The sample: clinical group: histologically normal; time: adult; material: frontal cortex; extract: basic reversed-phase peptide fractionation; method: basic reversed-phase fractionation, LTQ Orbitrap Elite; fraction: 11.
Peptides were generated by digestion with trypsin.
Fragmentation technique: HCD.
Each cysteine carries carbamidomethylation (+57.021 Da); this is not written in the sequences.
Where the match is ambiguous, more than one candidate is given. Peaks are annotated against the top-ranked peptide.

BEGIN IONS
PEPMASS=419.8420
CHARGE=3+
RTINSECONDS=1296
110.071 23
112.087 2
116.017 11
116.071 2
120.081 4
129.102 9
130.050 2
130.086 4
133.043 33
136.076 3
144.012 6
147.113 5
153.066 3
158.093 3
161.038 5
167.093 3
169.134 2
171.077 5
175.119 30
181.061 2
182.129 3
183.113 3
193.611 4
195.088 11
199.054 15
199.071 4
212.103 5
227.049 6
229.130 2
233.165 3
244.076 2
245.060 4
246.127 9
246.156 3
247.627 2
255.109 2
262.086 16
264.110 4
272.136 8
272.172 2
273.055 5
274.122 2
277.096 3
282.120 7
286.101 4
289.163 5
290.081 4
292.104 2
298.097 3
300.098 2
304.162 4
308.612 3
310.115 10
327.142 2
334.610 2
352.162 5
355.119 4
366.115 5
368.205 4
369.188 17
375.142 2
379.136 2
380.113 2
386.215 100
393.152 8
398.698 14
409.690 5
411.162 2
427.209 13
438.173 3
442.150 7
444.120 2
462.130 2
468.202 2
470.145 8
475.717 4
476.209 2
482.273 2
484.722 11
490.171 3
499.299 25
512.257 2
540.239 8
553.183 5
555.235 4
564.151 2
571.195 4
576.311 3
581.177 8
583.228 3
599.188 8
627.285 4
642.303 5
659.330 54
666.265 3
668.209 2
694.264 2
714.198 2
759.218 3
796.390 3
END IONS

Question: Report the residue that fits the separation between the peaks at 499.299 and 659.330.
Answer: The separation is 160.031, consistent with cysteine (C) with carbamidomethylation at residue mass 160.031.

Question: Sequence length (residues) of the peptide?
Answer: Length: 10 residues.

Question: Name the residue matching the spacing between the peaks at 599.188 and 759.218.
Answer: For a gap of 160.030, the match is cysteine (C) with carbamidomethylation, with residue mass 160.031.

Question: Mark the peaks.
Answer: 175.12 (y1 +R); 289.16 (y2 +N); 386.22 (y3 +P); 193.61 (y3++); 499.30 (y4 +I); 659.33 (y5 +C); 796.39 (y6 +H); 398.70 (y6++); 427.21 (y7++ +G); 484.72 (y8++ +N(deam)); 290.08 (b2 +CE); 462.13 (b4 +N(deam)G); 599.19 (b5 +H); 300.10 (b5++); 759.22 (b6 +C); 380.11 (b6++); 158.09 (y1-NH3); 272.14 (y2-NH3); 368.21 (y3-H2O); 369.19 (y3-NH3); 482.27 (y4-NH3); 642.30 (y5-NH3); 476.21 (y8-NH3++); 540.24 (y9-H2O++); 444.12 (b4-H2O); 581.18 (b5-H2O); 133.04 (a1); 262.09 (a2); 571.20 (a5); 167.09 (internal GH-CO); 195.09 (internal GH); 212.10 (internal PN); 246.13 (internal CI-CO); 274.12 (internal CI); 298.10 (internal HC); 310.12 (internal N(deam)GH); 355.12 (internal GHC); 468.20 (internal GHCI); 470.15 (internal N(deam)GHC); 110.07 (imm. H); 112.09 (imm. R-NH3)

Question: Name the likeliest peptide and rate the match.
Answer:
- CEN(deam)GHCIPNR (0.99)

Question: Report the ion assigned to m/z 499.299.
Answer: Peak m/z 499.299 -> y4: the last 4 residues (IPNR), charge 1+.

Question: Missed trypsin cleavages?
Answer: There are none.

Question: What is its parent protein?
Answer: Sortilin-related receptor (SORL1, Q92673), residues 1376 to 1385.